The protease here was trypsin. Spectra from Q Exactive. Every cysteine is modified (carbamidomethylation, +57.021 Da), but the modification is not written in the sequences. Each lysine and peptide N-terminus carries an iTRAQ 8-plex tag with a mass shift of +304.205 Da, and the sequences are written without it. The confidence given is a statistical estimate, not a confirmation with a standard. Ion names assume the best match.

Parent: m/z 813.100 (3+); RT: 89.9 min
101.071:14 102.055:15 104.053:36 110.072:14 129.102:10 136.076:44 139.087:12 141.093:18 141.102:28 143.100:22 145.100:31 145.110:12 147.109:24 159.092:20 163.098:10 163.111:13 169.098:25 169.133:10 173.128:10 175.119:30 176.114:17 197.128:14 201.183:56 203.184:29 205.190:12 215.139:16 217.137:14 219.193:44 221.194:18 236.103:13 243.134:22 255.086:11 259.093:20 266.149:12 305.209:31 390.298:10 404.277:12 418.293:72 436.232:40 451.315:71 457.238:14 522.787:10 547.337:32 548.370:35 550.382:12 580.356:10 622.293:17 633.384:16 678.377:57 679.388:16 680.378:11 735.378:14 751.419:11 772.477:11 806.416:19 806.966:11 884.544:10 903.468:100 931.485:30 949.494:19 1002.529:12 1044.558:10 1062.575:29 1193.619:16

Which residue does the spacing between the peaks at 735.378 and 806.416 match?
The peaks are 71.038 apart, matching alanine (A) with residue mass 71.037.

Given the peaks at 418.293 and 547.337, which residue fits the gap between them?
The spacing comes out at 129.044. That corresponds to glutamate (E), residue mass 129.043.

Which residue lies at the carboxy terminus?
Arginine, i.e. R.

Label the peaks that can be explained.
175.119 [y1 +R] | 436.232 [y3 +FN] | 622.293 [y5 +AD] | 735.378 [y6 +L] | 806.416 [y7 +A] | 903.468 [y8 +P] | 1002.529 [y9 +V] | 418.293 [b1 +L] | 547.337 [b2 +E] | 678.377 [b3 +M] | 949.494 [b6 +PSS] | 1062.575 [b7 +L] | 1193.619 [b8 +M] | 931.485 [b6-H2O] | 1044.558 [b7-H2O] | 390.298 [a1] | 102.055 [immonium E] | 104.053 [immonium M] | 305.209 [whole tag]

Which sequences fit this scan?
LEMPSSLMLEVPALADFNR
Probability: 99%
Other possibilities: none in contention

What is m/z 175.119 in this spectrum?
Ion y1 is the peak at m/z 175.119: the last residue (R), charge 1+.